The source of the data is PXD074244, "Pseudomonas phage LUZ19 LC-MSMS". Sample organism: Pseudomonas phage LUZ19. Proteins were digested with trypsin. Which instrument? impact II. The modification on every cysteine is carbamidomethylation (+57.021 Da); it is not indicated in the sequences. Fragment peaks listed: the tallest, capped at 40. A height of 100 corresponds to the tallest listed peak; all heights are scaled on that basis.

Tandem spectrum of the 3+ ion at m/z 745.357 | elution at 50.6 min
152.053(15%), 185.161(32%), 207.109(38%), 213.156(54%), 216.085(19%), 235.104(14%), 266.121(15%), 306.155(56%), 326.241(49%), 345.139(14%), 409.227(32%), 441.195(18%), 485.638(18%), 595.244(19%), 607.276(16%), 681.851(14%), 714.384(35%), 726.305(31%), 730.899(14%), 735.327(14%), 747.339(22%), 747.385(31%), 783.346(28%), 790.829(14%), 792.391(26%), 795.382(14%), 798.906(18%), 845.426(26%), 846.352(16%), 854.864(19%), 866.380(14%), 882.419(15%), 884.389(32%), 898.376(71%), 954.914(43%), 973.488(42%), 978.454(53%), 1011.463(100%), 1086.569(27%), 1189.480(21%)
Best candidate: LVLLSQEYVCM[+15.9949]SASNNPHR
Conf.: 99%
Modified residues: oxidation on M11 | Molecular formula: C94H152N28O31S2 | Theoretical neutral mass: 2233.0620 Da | Explained intensity: 46% | Bond coverage: 10 of 18 | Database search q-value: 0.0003 | Observed mass: 2233.049 Da | Order not fixed by the main ion series: L1-V2, Y8-V9, C10-M11, A13-N16, P17-R19
Labelled peaks:
| m/z | ion |
|---|---|
| 213.156 | b2 |
| 326.241 | b3 |
| 345.139 | int. SQE |
| 409.227 | y3 |
| 595.244 | y10^2 |
| 726.305 | y12^2 |
| 790.829 | y13^2 |
| 795.382 | y7 |
| 846.352 | y14-17^2 |
| 854.864 | y14^2 |
| 866.380 | y15-64^2 |
| 882.419 | y8 |
| 898.376 | y15^2 |
| 954.914 | y16^2 |
| 1011.463 | y17^2 |
| 1189.480 | y10 |